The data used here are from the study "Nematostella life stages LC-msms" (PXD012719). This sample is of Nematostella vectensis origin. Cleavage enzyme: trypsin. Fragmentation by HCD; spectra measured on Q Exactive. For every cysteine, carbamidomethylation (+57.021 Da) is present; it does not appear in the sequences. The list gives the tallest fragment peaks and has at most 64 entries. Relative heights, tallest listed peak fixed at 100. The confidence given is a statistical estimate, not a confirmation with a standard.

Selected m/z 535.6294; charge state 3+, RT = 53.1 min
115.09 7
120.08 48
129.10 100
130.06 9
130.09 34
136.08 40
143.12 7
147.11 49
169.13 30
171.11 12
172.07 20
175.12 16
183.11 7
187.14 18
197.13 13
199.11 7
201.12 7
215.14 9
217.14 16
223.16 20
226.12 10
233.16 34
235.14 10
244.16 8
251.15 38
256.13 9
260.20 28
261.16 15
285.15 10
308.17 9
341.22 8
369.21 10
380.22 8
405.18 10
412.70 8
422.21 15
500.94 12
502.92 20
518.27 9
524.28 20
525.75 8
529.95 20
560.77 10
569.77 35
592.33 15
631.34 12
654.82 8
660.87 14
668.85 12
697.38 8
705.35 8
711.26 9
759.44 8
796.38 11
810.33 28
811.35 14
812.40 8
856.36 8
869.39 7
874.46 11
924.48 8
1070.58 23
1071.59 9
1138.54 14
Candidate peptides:
1) NGLHLPVDKQNEIK	0.99
Intensity explained: 37%; Source protein: Peptidase M3A/M3B catalytic domain-containing protein (NEMVEDRAFT_v1g178888, A7RJZ8); Precursor neutral mass: 1603.866 Da
Assigned peaks: 129.10: y1-H2O, 130.09: y1-NH3, 147.11: y1, 172.07: b2, 260.20: y2, 285.15: b3, 308.17: b6-NH3 2+, 380.22: y6 2+, 405.18: b4-NH3, 422.21: b4, 518.27: b5-NH3, 529.95: p-NH3 3+, 592.33: y10 2+, 631.34: y5, 660.87: y11 2+, 759.44: y6, 874.46: y7, 1070.58: y9